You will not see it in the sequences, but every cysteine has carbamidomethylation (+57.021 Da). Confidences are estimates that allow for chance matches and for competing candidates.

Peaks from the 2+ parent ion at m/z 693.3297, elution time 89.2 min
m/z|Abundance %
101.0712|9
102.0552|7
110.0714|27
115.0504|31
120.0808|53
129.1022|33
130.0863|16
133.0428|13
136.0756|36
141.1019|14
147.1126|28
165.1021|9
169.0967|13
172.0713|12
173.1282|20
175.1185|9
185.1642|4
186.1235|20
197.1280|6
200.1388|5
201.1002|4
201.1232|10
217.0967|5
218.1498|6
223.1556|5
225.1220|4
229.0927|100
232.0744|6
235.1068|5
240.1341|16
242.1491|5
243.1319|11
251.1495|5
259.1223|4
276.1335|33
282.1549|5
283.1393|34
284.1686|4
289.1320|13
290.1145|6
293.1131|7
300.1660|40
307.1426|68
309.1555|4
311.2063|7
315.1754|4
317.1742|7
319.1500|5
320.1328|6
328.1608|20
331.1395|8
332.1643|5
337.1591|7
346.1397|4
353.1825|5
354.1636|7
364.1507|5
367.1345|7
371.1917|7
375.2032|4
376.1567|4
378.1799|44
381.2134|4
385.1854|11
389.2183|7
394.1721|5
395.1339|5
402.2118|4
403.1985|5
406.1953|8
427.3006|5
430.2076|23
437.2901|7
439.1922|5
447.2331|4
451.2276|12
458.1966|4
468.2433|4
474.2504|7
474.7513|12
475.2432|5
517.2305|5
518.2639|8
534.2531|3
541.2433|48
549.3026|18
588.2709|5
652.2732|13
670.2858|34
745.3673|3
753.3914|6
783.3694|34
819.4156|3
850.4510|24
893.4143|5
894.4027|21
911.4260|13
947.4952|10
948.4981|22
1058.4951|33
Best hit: GGNVFQIEYACK (99%)
Modifications: only the fixed ones | Calculated mass: 1384.6445 Da | Precursor mass error: +0.2 ppm | Explained intensity: 63% | Bond coverage: 10 of 11 | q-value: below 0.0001 | Protein: Proteasome subunit alpha type-3 (G4VHX9) | Organism: Schistosoma mansoni | Measured neutral mass: 1384.645 Da
Fragment annotation: 147.1126 = y1; 307.1426 = y2; 378.1799 = y3; 541.2433 = y4; 670.2858 = y5; 783.3694 = y6; 911.4260 = y7; 1058.4951 = y8; 115.0504 = b2; 229.0927 = b3; 328.1608 = b4; 129.1022 = y1-H2O; 130.0863 = y1-NH3; 289.1320 = y2-H2O; 290.1145 = y2-NH3; 652.2732 = y5-H2O; 893.4143 = y7-H2O; 894.4027 = y7-NH3; 201.1002 = a3; 300.1660 = a4; 172.0713 = internal-GN; 225.1220 = internal-IE-H2O; 232.0744 = internal-AC; 235.1068 = internal-YA; 242.1491 = internal-QI; 243.1319 = internal-IE; 276.1335 = internal-FQ; 293.1131 = internal-EY; 346.1397 = internal-EYA-H2O; 353.1825 = internal-QIE-H2O; 364.1507 = internal-EYA; 371.1917 = internal-QIE; 375.2032 = internal-VFQ; 389.2183 = internal-FQI; 406.1953 = internal-IEY; 518.2639 = internal-FQIE; 534.2531 = internal-QIEY; 101.0712 = immonium Q; 102.0552 = immonium E; 120.0808 = immonium F; 133.0428 = immonium C(cam); 136.0756 = immonium Y

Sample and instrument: This one is from Schistosoma mansoni. Sample details: material: male posterior third (back end); time: adult, 45 days after mouse infection; sex: male. enzyme=trypsin.